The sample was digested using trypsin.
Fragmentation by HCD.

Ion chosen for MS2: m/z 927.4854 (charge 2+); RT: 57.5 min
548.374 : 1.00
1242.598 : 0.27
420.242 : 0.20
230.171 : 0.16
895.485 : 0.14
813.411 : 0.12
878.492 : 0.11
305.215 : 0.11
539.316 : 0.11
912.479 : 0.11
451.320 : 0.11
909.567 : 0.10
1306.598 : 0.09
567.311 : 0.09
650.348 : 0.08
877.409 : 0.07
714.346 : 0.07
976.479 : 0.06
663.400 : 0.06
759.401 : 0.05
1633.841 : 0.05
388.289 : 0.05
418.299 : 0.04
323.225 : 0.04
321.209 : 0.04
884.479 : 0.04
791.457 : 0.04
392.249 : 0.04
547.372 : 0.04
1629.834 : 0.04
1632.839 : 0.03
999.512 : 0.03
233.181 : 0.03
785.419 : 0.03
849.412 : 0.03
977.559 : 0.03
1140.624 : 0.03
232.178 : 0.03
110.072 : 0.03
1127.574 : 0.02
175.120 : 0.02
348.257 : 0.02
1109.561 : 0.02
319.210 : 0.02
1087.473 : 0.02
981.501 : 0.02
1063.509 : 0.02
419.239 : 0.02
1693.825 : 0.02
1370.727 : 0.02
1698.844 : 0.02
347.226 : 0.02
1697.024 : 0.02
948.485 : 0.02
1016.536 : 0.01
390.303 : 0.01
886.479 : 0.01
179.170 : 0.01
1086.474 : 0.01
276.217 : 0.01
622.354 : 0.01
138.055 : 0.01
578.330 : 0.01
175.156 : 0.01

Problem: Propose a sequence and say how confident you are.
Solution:
  [TMTpro]-DFM[Oxidation]YVSQDPK[TMTpro]: confident

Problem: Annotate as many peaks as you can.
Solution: 451.32 = y1; 548.37 = y2; 663.40 = y3; 791.46 = y4; 878.49 = y5; 977.56 = y6; 1140.62 = y7; 420.24 = b1; 567.31 = b2; 714.35 = b3; 877.41 = b4; 976.48 = b5; 1063.51 = b6; 1306.60 = b8; 1370.73 = y9-CH4SO; 650.35 = b3-CH4SO; 813.41 = b4-CH4SO; 912.48 = b5-CH4SO; 999.51 = b6-CH4SO; 1127.57 = b7-CH4SO; 1242.60 = b8-CH4SO; 392.25 = a1; 539.32 = a2; 849.41 = a4; 948.49 = a5; 895.49 = precursor-CH4SO^2; 305.22 = tag ion

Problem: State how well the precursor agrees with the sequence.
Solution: Since the calculated m/z is 927.4836, the error works out to +1.9 ppm.

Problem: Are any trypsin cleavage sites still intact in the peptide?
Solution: No site was missed.

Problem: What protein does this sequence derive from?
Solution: Trifunctional enzyme subunit beta, mitochondrial (HADHB, P55084, Homo sapiens), residues 339 to 348.